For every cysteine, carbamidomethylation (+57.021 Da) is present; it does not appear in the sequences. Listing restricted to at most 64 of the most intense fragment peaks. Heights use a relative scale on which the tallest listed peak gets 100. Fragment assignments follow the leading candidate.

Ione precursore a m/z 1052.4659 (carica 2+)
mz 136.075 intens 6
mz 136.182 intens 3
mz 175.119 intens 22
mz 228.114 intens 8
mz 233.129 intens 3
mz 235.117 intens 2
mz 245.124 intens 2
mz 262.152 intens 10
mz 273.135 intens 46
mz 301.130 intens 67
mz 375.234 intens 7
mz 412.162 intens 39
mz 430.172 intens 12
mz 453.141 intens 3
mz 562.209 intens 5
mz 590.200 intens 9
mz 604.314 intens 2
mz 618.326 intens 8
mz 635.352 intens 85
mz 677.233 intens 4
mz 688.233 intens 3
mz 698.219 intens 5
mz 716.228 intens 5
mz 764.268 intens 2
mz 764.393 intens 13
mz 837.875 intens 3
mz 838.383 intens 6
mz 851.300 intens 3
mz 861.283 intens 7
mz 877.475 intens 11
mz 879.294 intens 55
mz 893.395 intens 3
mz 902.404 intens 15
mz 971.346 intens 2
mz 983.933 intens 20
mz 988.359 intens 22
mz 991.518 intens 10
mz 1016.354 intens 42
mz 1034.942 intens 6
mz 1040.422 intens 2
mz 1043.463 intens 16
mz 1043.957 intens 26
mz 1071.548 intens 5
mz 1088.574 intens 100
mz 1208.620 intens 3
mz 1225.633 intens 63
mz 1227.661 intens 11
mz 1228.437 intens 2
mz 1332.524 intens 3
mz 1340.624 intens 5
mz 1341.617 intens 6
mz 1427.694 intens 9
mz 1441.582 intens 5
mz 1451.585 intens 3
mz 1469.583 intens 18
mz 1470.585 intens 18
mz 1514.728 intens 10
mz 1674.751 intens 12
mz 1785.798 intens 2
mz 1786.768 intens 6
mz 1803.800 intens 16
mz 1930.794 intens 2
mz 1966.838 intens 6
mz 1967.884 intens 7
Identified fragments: 1088.574 = y9, 635.352 = y5, 301.130 = b2, 1225.633 = y10, 879.294 = b7, 273.135 = a2, 1016.354 = b8, 412.162 = b3-H2O, 1043.957 = parent-NH3 2+, 175.119 = y1, 988.359 = a8, 983.933 = y16 2+, 1470.585 = b12 isotope, 1469.583 = b12, 1043.463 = parent-H2O 2+, 1803.800 = y15, 902.404 = y15 2+, 764.393 = y6, 1674.751 = y14, 430.172 = b3, 877.475 = y7, 1514.728 = y13, 262.152 = y2, 991.518 = y8, 1427.694 = y12, 590.200 = b4, 618.326 = y5-NH3, 375.234 = y3, 861.283 = b7-H2O, 136.075 = Imm-Y, 1786.768 = y15-NH3, 1071.548 = y9-NH3, 562.209 = a4, 1441.582 = a12, 677.233 = b5, 837.875 = y14 2+, 893.395 = y15-H2O 2+, 453.141 = int YEC, 851.300 = a7, 1785.798 = y15-H2O, 245.124 = y2-NH3, 764.268 = b6, 235.117 = int HP, 604.314 = y10-H2O 2+
ID: HYECSSDHPNLQ[Deamidated]PYLSR (secure)
Chemical formula: C90H130N26O31S
Monoisotopic mass: 2102.9116 Da
Explained intensity: 90%
Cleavages seen: 15 of 16
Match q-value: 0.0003
From protein: Gamma-crystallin D (CRYGD, P07320)
Order not fixed by the main ion series: P13-Y14

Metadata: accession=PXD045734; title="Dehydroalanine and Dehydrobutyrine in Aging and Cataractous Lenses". This one is from Homo sapiens. Peptides were generated by digestion with trypsin. The mass spectrometer used was Q Exactive, with HCD as the fragmentation method.